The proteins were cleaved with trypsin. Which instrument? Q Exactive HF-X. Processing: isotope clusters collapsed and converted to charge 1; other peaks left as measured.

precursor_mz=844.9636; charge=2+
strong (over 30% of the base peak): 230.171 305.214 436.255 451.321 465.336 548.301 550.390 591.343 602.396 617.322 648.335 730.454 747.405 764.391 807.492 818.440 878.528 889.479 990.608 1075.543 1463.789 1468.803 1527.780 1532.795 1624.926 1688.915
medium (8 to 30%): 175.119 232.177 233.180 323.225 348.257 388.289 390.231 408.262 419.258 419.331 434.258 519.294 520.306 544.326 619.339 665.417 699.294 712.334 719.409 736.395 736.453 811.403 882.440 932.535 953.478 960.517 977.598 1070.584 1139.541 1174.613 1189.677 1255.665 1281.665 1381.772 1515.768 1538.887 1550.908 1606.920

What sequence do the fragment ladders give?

Precursor record: m/z 844.9636 | charge 2+ | neutral mass 1687.913 Da.

y ions in order from the C-terminus, measured from water plus a proton (19.018):
y1 451.321: +432.303 = K(+304.21)
y2 550.390: +99.069 = V
y3 665.417: +115.027 = D
y4 736.453: +71.036 = A
y5 807.492: +71.039 = A
y6 878.528: +71.036 = A
y7 977.598: +99.070 = V
From the last y ion to the whole peptide (MH+): 711.32 = an unassigned stretch

b ions read from the N-terminal end; the starting point is a proton (1.007):
b1 436.255: +435.248 = M with the terminal +304.21
b3 712.334: +276.079 = a gap (could be E + M(+15.99), in either order)
b4 811.403: +99.069 = V
b5 882.440: +71.037 = A
b6 953.478: +71.038 = A
b? 1139.541: +186.063 = a gap (could be W, or A + D, or E + G, in either order)
Whole peptide (MH+, less water) minus the last b ion: 531.37 = a gap (could be K(+304.21) + V, in either order)

So far the sequence reads [TMTpro]-M[276.079]VAAADVK[TMTpro], with masses in place of the unread parts.

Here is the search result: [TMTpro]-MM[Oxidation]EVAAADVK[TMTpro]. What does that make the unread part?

The gap of 276.079 is M[Oxidation]E, calculated 276.078.
Whole peptide: calculated 1687.913 Da, measured 1687.913.

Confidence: fairly high, 95%
Fragment assignments: whole tag 305.21, a1 408.26, b1 436.26, y1 451.32, b2-CH4SO 519.29, y2 550.39, b3-CH4SO 648.34, y3 665.42, b3 712.33, y4 736.45, b4-CH4SO 747.41, y5 807.49, b4 811.40, b5-CH4SO 818.44, y6 878.53, b5 882.44, b6-CH4SO 889.48, b6 953.48, b7-CH4SO 960.52, y7 977.60, b8-CH4SO 1075.54, b8 1139.54, b9-CH4SO 1174.61, y9-CH4SO 1189.68, parent 1688.92